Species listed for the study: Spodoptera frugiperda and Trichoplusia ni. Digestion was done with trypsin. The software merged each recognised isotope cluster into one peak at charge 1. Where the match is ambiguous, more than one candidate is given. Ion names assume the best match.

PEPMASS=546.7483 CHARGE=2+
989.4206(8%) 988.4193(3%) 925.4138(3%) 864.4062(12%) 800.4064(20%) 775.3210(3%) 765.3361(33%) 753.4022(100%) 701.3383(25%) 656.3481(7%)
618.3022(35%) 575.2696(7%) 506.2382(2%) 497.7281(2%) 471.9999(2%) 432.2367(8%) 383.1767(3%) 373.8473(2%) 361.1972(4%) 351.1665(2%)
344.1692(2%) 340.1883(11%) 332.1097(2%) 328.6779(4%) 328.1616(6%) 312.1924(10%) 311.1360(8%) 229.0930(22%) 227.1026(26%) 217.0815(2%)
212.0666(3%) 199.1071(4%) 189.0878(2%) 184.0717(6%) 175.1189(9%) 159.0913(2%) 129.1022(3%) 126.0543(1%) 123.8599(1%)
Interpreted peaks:
175.1189  y1 +R
361.1972  y2 +W
432.2367  y3 +A
618.3022  y5 +GE
765.3361  y6 +M(+15.99)
383.1767  y6(2+)
864.4062  y7 +V
229.0930  b2 +NN
328.1616  b3 +V
344.1692  y2-NH3
701.3383  y6-CH4SO
800.4064  y7-CH4SO
212.0666  b2-NH3
311.1360  b3-NH3
159.0913  imm(W)
Potential peptides:
* NNVM(+15.99)GEAWR (prob. 99%)
PTMs: oxidation on M4; Molecular formula: C45H69N15O15S; Calculated mass: 1091.4818 Da; Mass error: +0.2 ppm; Share of listed intensity explained: 47%; Backbone bonds with an ion: 6 of 8; Measured neutral mass: 1091.482 Da; Order taken from the database: G5-E6